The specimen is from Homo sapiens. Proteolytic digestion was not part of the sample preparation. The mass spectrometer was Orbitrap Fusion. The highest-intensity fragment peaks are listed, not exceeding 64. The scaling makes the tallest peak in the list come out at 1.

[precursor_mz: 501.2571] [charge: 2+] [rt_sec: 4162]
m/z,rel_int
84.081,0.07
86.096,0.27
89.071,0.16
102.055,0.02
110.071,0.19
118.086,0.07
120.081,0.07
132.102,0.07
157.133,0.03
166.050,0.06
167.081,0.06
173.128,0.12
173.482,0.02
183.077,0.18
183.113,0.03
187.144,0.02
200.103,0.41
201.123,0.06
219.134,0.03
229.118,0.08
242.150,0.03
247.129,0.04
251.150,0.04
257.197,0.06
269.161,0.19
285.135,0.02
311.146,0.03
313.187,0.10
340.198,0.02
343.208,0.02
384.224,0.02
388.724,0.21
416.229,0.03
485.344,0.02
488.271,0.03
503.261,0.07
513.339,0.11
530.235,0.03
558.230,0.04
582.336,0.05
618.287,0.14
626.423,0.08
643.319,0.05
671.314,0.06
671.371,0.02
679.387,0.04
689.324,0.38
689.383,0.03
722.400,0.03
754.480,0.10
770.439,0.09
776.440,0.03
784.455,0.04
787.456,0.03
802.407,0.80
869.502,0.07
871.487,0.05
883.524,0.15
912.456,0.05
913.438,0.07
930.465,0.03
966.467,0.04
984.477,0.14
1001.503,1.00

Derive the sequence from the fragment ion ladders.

Precursor m/z = 501.2571, charge = 2+, neutral mass = 1000.500 Da.

y series, C-terminal residue first, counted from water plus a proton (19.018):
y1 132.102: +113.084 = L/I
y2 269.161: +137.059 = H
y3 416.229: +147.068 = F
y4 503.261: +87.032 = S
y5 618.287: +115.026 = D
y6 689.324: +71.037 = A
y7 802.407: +113.083 = L/I
y8 930.465: +128.058 = Q
Last y -> MH+ (whole peptide): 71.04 = A

Starting from a proton (1.007), the b series reads from the N-terminus:
b2 200.103: +199.096 = possibly A + Q (order not shown)
b3 313.187: +113.084 = L/I
b4 384.224: +71.037 = A

With a calculated mass of 1000.498 Da, AQLADSFHL is the matched peptide. These steps cannot tell L from I.

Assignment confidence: 99%
Ions assigned:
prec: 1001.503
y7: 802.407
b2: 200.103
y6: 689.324
L/I immonium: 86.096
H immonium: 110.071
y2: 269.161
b2-NH3: 183.077
y5: 618.287
b3: 313.187
y1: 132.102
F immonium: 120.081
y4: 503.261
y8-NH3: 913.438
y6-H2O: 671.314
y8-H2O: 912.456
y2-H2O: 251.150
y8: 930.465
y3: 416.229
int. QL: 242.150
int. FH: 285.135
b4: 384.224
Apparently also in the isolation window: KLTGILQEV, 2+, precursor 500.81. Ions: y1 118.086, y2 247.129, y4 488.271, b5 513.339, b6 626.423, b7 754.480, b8 883.524